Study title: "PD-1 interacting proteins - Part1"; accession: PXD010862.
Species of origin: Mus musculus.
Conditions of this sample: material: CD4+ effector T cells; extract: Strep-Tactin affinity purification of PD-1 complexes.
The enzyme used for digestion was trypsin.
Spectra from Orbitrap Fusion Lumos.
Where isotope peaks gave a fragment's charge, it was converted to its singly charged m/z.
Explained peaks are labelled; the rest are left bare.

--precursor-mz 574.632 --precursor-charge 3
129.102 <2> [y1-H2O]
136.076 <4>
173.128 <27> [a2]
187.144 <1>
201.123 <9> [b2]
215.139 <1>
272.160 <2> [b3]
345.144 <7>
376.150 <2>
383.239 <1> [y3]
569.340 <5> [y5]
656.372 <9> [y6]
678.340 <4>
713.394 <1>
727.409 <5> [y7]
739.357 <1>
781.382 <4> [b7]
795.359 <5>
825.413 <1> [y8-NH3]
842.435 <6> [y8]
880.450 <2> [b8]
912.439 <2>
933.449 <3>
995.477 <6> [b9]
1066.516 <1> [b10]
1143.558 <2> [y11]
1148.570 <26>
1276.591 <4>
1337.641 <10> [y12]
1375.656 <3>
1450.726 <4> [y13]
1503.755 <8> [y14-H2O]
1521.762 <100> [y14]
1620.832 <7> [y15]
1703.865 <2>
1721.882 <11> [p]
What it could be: {"TVAIH[Carbamidomethyl]SDVDASSVHVK": "90%"}
PTMs: carbamidomethylation on H5
Calculated monoisotopic mass: 1720.8744 Da
Matched intensity: 77%
Bonds covered: 11 of 15
Protein match: Propionyl-CoA carboxylase alpha chain, mitochondrial (Pcca, Q91ZA3)
Location: 85-100
Species: Mus musculus
Order not shown by the fragments: S6-D7, S12-V13, H14-K16